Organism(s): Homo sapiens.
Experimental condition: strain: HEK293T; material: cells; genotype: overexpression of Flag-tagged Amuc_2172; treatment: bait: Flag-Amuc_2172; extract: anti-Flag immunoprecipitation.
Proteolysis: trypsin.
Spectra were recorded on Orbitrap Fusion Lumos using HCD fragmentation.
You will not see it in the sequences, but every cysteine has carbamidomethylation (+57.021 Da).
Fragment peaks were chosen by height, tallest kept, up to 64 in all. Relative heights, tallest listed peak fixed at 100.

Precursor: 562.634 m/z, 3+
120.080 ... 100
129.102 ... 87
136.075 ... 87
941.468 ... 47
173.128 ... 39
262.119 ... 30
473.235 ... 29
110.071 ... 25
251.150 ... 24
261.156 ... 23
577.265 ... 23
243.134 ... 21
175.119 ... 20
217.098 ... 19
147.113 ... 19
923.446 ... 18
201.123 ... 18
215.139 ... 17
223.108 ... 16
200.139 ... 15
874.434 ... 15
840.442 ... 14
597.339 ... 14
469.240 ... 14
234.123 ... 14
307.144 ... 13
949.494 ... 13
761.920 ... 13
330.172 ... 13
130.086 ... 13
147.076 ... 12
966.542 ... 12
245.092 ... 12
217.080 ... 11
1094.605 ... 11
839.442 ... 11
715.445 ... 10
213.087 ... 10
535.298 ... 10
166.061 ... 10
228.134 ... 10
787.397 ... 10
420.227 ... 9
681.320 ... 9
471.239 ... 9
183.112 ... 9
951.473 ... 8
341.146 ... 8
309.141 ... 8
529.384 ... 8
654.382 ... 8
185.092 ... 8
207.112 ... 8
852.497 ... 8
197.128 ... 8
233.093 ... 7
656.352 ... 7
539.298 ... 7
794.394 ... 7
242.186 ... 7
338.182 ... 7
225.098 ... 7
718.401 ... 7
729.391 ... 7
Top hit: YSELVQNHADLLRK (prob. 90%)
Modified residues: none; Backbone bonds with an ion: 9 of 13; From protein: Huntingtin-interacting protein 1 (HIP1, O00291); Stretches of unproven order: E3-L4, A9-D10, L11-R13
Interpreted peaks:
y1: 147.113
y4: 529.384
y6: 715.445
y7: 852.497
y8: 966.542
y9: 1094.605
y10++: 597.339
y12++: 718.401
y13++: 761.920
y1-H2O: 129.102
y1-NH3: 130.086
y3-NH3++: 200.139
y9-NH3++: 539.298
b2-H2O: 233.093
a2: 223.108
H immonium: 110.071
Y immonium: 136.075